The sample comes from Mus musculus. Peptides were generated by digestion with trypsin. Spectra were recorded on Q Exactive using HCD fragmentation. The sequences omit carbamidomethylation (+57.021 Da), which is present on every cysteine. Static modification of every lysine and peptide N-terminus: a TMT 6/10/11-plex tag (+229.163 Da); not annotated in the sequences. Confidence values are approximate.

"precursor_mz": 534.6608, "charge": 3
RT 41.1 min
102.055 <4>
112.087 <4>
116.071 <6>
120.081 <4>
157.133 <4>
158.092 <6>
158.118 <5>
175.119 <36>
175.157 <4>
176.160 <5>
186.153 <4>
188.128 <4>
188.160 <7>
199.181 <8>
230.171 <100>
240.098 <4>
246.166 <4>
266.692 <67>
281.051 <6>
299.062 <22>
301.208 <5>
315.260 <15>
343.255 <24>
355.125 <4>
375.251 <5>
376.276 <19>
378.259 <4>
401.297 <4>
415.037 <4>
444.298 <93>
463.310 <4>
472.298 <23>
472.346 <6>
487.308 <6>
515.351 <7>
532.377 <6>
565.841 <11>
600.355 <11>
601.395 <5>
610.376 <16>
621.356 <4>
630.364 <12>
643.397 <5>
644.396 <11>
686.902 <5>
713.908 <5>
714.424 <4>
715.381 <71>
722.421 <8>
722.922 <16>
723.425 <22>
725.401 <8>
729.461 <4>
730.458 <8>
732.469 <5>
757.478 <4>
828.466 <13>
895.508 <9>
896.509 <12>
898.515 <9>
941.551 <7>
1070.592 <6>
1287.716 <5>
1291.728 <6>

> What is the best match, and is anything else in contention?
IEQDLLEKR, 0.99

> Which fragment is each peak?
immonium E: 102.055
immonium R-NH3: 112.087
y1-NH3: 158.092
y1: 175.119
intact tag: 230.171
y2²⁺: 266.692
a1: 315.260
b1: 343.255
y5²⁺: 444.298
b2: 472.298
int(EK): 487.308
y2-NH3: 515.351
y2: 532.377
y7²⁺: 565.841
b3: 600.355
y8-H2O²⁺: 621.356
y8²⁺: 630.364
y3-NH3: 644.396
b8²⁺: 714.424
b4: 715.381
y4-NH3: 757.478
b5: 828.466
b6: 941.551
b7: 1070.592

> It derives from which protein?
Nexilin (Nexn, Q7TPW1), residues 65 to 73.

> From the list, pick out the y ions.
y1, y2, y5, y7 and y8.

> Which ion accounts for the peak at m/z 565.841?
m/z 565.841, ion y7²⁺, the last 7 residues (QDLLEKR), charge 2+.

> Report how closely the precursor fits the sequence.
Using the theoretical m/z of 534.6591, one obtains an error of +3.2 ppm.